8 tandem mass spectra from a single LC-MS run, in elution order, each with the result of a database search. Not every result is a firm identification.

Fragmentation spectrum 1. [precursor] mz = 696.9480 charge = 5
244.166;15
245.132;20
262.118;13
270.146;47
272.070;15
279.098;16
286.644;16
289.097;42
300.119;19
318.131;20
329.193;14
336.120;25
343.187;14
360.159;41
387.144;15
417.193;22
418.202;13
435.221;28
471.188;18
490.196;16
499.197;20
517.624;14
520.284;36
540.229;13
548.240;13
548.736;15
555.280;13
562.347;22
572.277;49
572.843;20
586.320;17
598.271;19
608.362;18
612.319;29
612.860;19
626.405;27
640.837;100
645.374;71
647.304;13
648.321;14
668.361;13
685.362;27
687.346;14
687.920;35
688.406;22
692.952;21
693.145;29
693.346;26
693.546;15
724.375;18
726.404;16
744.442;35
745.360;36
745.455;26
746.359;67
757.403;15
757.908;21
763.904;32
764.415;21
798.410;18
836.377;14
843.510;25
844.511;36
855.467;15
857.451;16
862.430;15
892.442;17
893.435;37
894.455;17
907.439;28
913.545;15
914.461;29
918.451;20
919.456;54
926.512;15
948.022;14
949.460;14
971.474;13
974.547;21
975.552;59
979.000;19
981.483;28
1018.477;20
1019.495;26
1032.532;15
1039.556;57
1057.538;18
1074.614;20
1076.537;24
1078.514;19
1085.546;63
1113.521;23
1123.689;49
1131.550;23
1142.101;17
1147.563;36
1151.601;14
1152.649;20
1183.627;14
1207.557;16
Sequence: C(+57.02)QGGNNAGHTVVIGGVEYDFHLLPSGIIHSNSK at M+3
Estimated confidence: high, 90%
Other possibilities: none found
Modified residues: carbamidomethylation on C1 | Molecular formula: C151H233N45O48S | Calculated mass: 3476.6895 Da | Explained intensity: 23% | Backbone bonds with an ion: 13 of 32 | Measured neutral mass: 3479.704 Da (M+3 peak) | Residues the ladder does not order: C1-Q2, G3-T10, G14-V16, Y18-L22, P24-S25, G26-I27, S30-K33
Marked peaks: b2-NH3 (272.070); y5 2+ (286.644); b2 (289.097); y6 2+ (343.187); y4 (435.221); b10-H2O 2+ (490.196); b10 2+ (499.197); y10 2+ (520.284); b11-NH3 2+ (540.229); b11 2+ (548.736); y5 (572.277); b12 2+ (598.271); y6 (685.362); p-NH3 5+ (692.952); y8 (855.467); y16 2+ (914.461); y17 2+ (979.000); y10 (1039.556); y20-H2O 2+ (1076.537); y20 2+ (1085.546); y21 2+ (1142.101); y11 (1152.649)

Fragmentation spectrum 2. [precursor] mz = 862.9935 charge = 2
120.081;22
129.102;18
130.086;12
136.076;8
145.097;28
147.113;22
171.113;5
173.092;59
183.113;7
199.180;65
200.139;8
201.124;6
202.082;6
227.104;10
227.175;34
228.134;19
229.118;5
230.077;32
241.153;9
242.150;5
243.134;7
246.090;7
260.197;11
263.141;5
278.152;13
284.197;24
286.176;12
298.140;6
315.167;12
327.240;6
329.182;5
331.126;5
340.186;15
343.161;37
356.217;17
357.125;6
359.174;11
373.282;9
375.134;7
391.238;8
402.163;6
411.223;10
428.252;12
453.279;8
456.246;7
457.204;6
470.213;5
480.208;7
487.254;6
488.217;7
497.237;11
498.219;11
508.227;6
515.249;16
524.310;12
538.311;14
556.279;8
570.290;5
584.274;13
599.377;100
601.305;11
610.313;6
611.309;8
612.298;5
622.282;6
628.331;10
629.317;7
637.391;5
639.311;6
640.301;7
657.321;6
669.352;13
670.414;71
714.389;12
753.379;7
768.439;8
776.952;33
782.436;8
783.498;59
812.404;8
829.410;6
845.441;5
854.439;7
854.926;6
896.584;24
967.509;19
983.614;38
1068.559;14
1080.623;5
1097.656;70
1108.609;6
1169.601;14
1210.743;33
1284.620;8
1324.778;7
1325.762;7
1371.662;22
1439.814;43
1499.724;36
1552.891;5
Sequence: TAIN(+0.98)NINSIIAPELIK
Estimated confidence: moderate, 75%
Other possibilities: TAINN(+0.98)INSIIAPELIK (very low, 25%)
Measured neutral mass: 1723.972 Da
Marked peaks, taking the likeliest candidate: y1-H2O (129.102); y1-NH3 (130.086); a2 (145.097); y1 (147.113); b2 (173.092); SI-H2O internal (183.113); II-CO internal (199.180); NI-CO internal (200.139); SI internal (201.124); NS internal (202.082); PE internal (227.104); II internal (227.175); NI internal (228.134); IN(+0.98) internal (229.118); N(+0.98)N internal (230.077); EL internal (243.134); y2 (260.197); b3 (286.176); APE internal (298.140); INS internal (315.167); PEL internal (340.186); IN(+0.98)N internal (343.161); ELI internal (356.217); y3 (373.282); IAPE internal (411.223); INSI internal (428.252); IN(+0.98)NI internal (456.246); N(+0.98)NIN internal (457.204); a5 (487.254); b5-H2O (497.237); b5-NH3 (498.219); b5 (515.249); y5 (599.377); b6-NH3 (611.309); b6 (628.331); y6 (670.414); y14-NH3 2+ (768.439); y14 2+ (776.952); y7 (783.498); b8 (829.410); y8 (896.584); y9 (983.614); y10-NH3 (1080.623); y10 (1097.656); b11-H2O (1108.609); y11 (1210.743); y12 (1324.778); y13 (1439.814); y14 (1552.891)

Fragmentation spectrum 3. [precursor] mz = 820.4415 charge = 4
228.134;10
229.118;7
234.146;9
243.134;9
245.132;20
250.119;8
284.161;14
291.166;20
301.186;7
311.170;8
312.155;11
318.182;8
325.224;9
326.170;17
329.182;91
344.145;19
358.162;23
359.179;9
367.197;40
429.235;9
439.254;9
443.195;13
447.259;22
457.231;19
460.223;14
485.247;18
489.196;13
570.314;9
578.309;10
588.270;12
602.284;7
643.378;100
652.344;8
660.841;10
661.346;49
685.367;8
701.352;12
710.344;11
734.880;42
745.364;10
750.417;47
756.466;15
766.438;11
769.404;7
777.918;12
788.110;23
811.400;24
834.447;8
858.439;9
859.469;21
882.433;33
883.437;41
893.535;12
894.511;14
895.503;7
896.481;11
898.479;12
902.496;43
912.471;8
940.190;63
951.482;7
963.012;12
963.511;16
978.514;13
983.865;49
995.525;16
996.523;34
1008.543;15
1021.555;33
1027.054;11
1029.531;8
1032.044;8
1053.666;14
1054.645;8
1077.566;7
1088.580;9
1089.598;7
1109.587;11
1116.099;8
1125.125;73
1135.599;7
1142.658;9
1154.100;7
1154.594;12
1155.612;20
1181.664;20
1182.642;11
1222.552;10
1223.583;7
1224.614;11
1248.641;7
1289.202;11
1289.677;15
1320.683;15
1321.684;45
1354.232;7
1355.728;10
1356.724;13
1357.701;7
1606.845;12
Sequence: TNLMLEDVLPVKEQLAQSLFDHIPVGVGSK at M+1
Estimated confidence: very high, 99%
Other possibilities: none found
Modified residues: none | Molecular formula: C147H241N37O45S | Calculated mass: 3276.7428 Da | Explained intensity: 57% | Backbone bonds with an ion: 22 of 29 | Measured neutral mass: 3277.737 Da (M+1 peak) | Residues the ladder does not order: T1-N2, D7-V8, P10-V11, A16-Q17, S18-L19, P24-V25, S29-K30
Marked peaks: NL internal (228.134); y2 (234.146); LE internal (243.134); LM internal (245.132); y3 (291.166); a3 (301.186); b3-H2O (311.170); b3-NH3 (312.155); PVK internal (325.224); b3 (329.182); EDV internal (344.145); LED internal (358.162); b4-NH3 (443.195); y5 (447.259); LEDV internal (457.231); b4 (460.223); y11 2+ (578.309); y7 (643.378); y21 3+ (750.417); y8 (756.466); y15-NH3 2+ (769.404); y15 2+ (777.918); y22 3+ (788.110); y16 2+ (834.447); y24 3+ (859.469); y9 (893.535); y17 2+ (898.479); y25 3+ (902.496); y26 3+ (940.190); y18 2+ (963.012); b26 3+ (963.511); y27 3+ (983.865); b27 3+ (996.523); y10 (1008.543); y28 3+ (1021.555); y19 2+ (1027.054); b9 (1029.531); y21-H2O 2+ (1116.099); y21 2+ (1125.125); b20 2+ (1135.599); y11 (1155.612); y22 2+ (1181.664); y13 (1355.728); y13 isotope (1356.724); b24-H2O 2+ (1357.701)

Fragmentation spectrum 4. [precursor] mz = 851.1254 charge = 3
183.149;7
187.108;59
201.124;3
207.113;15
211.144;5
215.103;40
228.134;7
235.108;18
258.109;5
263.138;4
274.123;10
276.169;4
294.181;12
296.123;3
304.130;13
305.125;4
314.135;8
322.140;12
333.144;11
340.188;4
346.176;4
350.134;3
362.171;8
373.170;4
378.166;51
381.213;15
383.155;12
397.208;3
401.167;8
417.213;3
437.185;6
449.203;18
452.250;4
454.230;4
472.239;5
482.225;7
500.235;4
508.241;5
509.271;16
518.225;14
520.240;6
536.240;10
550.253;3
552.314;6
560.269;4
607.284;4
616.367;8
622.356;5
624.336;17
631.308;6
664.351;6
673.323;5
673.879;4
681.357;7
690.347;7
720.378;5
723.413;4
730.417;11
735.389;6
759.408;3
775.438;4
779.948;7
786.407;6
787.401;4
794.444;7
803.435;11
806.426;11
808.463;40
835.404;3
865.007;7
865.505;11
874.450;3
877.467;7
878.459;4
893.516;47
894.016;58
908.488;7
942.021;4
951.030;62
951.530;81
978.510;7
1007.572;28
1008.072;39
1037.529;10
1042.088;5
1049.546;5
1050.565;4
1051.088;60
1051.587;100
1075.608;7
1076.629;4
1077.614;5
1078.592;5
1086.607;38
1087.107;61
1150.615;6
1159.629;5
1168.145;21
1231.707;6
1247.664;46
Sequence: DVYASIDGLGVLDRPLAATIGASFK at M+2
Estimated confidence: very high, 99%
Other possibilities: none found
Modified residues: none | Molecular formula: C115H185N29O36 | Calculated mass: 2548.3537 Da | Explained intensity: 76% | Backbone bonds with an ion: 21 of 24 | Measured neutral mass: 2550.354 Da (M+2 peak) | Residues the ladder does not order: D1-V2, L16-A17, F24-K25
Marked peaks: PL-CO internal (183.149); a2 (187.108); SI internal (201.124); YA-CO internal (207.113); PL internal (211.144); b2 (215.103); GLG internal (228.134); YA internal (235.108); VY internal (263.138); y2-H2O (276.169); y2 (294.181); YAS-H2O internal (304.130); YAS internal (322.140); SIDG internal (373.170); b3 (378.166); y3 (381.213); b4 (449.203); y4 (452.250); a5 (508.241); y5 (509.271); b5-H2O (518.225); b5 (536.240); y12 2+ (616.367); y6 (622.356); b6-H2O (631.308); y13 2+ (673.879); y7 (723.413); y14 2+ (730.417); y15 2+ (779.948); b15 2+ (786.407); y8 (794.444); y16 2+ (808.463); y17 2+ (865.007); y17 2+ isotope (865.505); b17 2+ (878.459); y18 2+ (893.516); y18 2+ isotope (894.016); y19-H2O 2+ (942.021); y19 2+ (951.030); y19 2+ isotope (951.530); y20 2+ (1007.572); y20 2+ isotope (1008.072); y21-H2O 2+ (1042.088); y21 2+ (1051.088); y21 2+ isotope (1051.587); y11 (1075.608); y22 2+ (1086.607); y22 2+ isotope (1087.107); y23-NH3 2+ (1159.629); y23 2+ (1168.145); y12 (1231.707)

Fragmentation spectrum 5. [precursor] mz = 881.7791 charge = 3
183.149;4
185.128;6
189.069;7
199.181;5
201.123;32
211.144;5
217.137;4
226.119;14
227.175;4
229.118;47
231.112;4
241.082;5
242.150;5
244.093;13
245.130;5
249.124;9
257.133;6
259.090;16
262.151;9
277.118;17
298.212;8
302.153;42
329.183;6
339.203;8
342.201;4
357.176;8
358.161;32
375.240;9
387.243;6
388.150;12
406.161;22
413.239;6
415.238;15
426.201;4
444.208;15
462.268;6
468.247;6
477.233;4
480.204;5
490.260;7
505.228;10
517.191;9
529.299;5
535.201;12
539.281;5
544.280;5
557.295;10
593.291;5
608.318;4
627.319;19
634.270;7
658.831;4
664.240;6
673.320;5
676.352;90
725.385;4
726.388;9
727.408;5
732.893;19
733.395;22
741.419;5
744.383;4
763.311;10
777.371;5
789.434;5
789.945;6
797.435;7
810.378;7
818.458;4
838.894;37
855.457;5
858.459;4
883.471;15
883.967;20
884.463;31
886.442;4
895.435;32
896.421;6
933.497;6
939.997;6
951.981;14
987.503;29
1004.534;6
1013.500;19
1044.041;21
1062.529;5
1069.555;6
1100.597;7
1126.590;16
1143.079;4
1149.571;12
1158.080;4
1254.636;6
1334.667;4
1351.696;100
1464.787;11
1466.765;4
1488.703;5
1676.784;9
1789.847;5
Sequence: VEEFEEIGMLLPQLESAVHDLSR at M+2
Estimated confidence: very high, 99%
Other possibilities: none found
Modified residues: none | Molecular formula: C116H185N29O39S | Calculated mass: 2640.3105 Da | Explained intensity: 64% | Backbone bonds with an ion: 19 of 22 | Measured neutral mass: 2642.315 Da (M+2 peak) | Residues the ladder does not order: V1-E2, G8-M9, S22-R23
Marked peaks: LP-CO internal (183.149); GM internal (189.069); LL-CO internal (199.181); a2 (201.123); LP internal (211.144); ML-CO internal (217.137); PQ internal (226.119); LL internal (227.175); b2 (229.118); QL internal (242.150); ML internal (245.130); EF-CO internal (249.124); y2 (262.151); EF internal (277.118); IGM internal (302.153); LPQ internal (339.203); b3 (358.161); y3 (375.240); EEF-H2O internal (388.150); EEF internal (406.161); IGML internal (415.238); PQLE internal (468.247); a4 (477.233); y4 (490.260); b4 (505.228); EEFE internal (535.201); y5 (627.319); b5 (634.270); y12 2+ (676.352); y6 (726.388); y13 2+ (732.893); y13 2+ isotope (733.395); b6 (763.311); y14 2+ (789.434); y7 (797.435); y16 2+ (883.471); y16 2+ isotope (883.967); y8 (884.463); y17 2+ (939.997); y18 2+ (1004.534); y9 (1013.500); y10 (1126.590); y11 (1254.636); y12-NH3 (1334.667); y12 (1351.696); y13 (1464.787)

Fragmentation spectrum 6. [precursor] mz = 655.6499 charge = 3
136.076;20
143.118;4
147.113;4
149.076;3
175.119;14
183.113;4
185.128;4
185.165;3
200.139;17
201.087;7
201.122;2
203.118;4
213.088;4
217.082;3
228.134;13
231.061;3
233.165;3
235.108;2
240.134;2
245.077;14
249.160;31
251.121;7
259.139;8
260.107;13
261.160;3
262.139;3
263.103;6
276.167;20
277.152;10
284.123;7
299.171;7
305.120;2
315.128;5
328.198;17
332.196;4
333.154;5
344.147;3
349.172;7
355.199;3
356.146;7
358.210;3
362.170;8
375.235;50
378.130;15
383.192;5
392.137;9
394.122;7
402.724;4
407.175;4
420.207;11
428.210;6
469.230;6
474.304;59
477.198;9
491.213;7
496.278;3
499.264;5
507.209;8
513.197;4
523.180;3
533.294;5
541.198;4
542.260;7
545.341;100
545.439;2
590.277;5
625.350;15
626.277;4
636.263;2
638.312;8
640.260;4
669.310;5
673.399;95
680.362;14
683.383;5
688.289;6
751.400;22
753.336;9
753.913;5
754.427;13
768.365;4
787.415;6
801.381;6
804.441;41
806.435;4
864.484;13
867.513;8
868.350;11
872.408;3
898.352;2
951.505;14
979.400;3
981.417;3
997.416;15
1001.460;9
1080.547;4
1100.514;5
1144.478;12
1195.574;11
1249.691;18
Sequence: LYDDFVDEFM(+15.99)QAVVTR at M+1
Estimated confidence: high, 90%
Other possibilities: none found
Modified residues: oxidation on M10 | Molecular formula: C88H130N20O29S | Calculated mass: 1962.9033 Da | Explained intensity: 53% | Backbone bonds with an ion: 10 of 15 | Measured neutral mass: 1963.928 Da (M+1 peak) | Residues the ladder does not order: L1-Y2, F5-E8
Marked peaks: immonium Y (136.076); y1 (175.119); VT-H2O internal (183.113); VT internal (201.122); DE-CO internal (217.082); DD internal (231.061); DF-CO internal (235.108); DE internal (245.077); a2 (249.160); DF internal (263.103); y2 (276.167); b2 (277.152); QAV internal (299.171); y6-H2O 2+ (328.198); VDE internal (344.147); y3-NH3 (358.210); DFV internal (362.170); y3 (375.235); DDF internal (378.130); YDD internal (394.122); y4 (474.304); DDFV internal (477.198); FVDE internal (491.213); b4 (507.209); y5 (545.341); b5-H2O (636.263); y6 (673.399); b8-H2O (979.400); b8 (997.416); b9 (1144.478)

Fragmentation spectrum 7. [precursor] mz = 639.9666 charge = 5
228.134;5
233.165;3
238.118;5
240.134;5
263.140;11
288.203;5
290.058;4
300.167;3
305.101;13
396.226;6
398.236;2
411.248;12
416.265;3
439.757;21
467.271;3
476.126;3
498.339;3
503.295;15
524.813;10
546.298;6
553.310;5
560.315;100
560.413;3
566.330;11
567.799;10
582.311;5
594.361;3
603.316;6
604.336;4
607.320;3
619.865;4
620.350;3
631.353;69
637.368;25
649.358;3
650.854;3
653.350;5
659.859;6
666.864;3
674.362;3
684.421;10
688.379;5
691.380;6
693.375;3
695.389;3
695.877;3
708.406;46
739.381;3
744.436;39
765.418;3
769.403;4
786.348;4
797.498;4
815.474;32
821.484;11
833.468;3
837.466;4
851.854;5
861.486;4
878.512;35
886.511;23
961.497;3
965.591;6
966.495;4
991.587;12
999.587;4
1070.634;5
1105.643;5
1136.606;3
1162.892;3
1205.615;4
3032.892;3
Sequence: NPLAGLAALGLGGLGPTAAGGLNPAALAALAGSQLR at M+1
Estimated confidence: high, 95%
Other possibilities: none found
Modified residues: none | Molecular formula: C141H240N42O42 | Calculated mass: 3193.7935 Da | Explained intensity: 66% | Backbone bonds with an ion: 20 of 35 | Measured neutral mass: 3194.797 Da (M+1 peak) | Residues the ladder does not order: N1-A4, G5-L6, L14-T17, A18-N23, P24-A25, L35-R36
Marked peaks: LN internal (228.134); PAA internal (240.134); y2 (288.203); b4 (396.226); y3 (416.265); y4 (503.295); y5 (560.315); b6 (566.330); y13 2+ (619.865); y6 (631.353); b7 (637.368); b8-NH3 (691.380); b8 (708.406); y7 (744.436); y8 (815.474); b9 (821.484); y19 2+ (861.486); b10 (878.512); y9 (886.511); b11 (991.587); y10 (999.587); y11 (1070.634); b13 (1105.643)

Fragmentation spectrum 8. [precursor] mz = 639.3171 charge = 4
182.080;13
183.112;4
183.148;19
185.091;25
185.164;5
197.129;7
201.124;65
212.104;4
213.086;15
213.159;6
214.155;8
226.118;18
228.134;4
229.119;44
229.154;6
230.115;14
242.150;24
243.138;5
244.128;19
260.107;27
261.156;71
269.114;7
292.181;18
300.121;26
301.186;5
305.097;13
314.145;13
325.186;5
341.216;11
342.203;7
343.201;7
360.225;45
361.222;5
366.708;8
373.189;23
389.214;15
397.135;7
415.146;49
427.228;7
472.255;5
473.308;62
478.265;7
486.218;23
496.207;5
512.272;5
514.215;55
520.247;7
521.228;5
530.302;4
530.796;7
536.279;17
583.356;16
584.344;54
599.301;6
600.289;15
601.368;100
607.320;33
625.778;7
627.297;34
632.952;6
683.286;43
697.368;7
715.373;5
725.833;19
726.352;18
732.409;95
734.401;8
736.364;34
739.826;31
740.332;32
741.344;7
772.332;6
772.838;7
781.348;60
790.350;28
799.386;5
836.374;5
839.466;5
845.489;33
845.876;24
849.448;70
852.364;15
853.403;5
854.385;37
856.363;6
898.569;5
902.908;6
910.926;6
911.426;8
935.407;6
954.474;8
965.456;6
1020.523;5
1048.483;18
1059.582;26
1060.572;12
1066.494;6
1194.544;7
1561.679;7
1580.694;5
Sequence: DPSDVLNDWAHDLTQLMQLVNK at M+2
Estimated confidence: very high, 98%
Other possibilities: none found
Modified residues: none | Molecular formula: C111H174N30O37S | Calculated mass: 2551.2377 Da | Explained intensity: 69% | Backbone bonds with an ion: 17 of 21 | Measured neutral mass: 2553.239 Da (M+2 peak) | Residues the ladder does not order: D1-P2, W9-H11, N21-K22
Marked peaks: a2 (185.091); VL-CO internal (185.164); DL-CO internal (201.124); TQ-H2O internal (212.104); b2 (213.086); VL internal (213.159); QL-CO internal (214.155); LN internal (228.134); DL internal (229.119); TQ internal (230.115); QL internal (242.150); y2-NH3 (244.128); MQ internal (260.107); y2 (261.156); b3 (300.121); y5 2+ (301.186); QLV internal (341.216); y3-NH3 (343.201); y3 (360.225); y6 2+ (366.708); QLM internal (373.189); b4-H2O (397.135); b4 (415.146); y4 (473.308); a5 (486.218); b5-H2O (496.207); PSDVL internal (512.272); b5 (514.215); y5-NH3 (584.344); a6 (599.301); y5 (601.368); b11 2+ (625.778); b6 (627.297); b12 2+ (683.286); y6-NH3 (715.373); y6 (732.409); b13 2+ (739.826); b13 2+ isotope (740.332); b7 (741.344); b14-H2O 2+ (781.348); b14 2+ (790.350); y7 (845.489); b15-NH3 2+ (845.876); b15 2+ (854.385); b8 (856.363); b16 2+ (910.926); b16 2+ isotope (911.426); y16-H2O 2+ (954.474); b14-H2O (1561.679)

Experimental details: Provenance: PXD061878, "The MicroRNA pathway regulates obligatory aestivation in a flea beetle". Organism of origin: Psylliodes chrysocephalus. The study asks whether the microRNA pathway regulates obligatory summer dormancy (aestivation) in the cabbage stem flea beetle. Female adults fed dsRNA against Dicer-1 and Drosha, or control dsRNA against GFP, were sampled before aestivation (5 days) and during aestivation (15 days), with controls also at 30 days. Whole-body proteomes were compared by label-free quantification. Sample details: material: whole body, adult females (pool of 4). The proteins had been digested by trypsin. The instrument in this experiment was Q Exactive; ions were fragmented by HCD.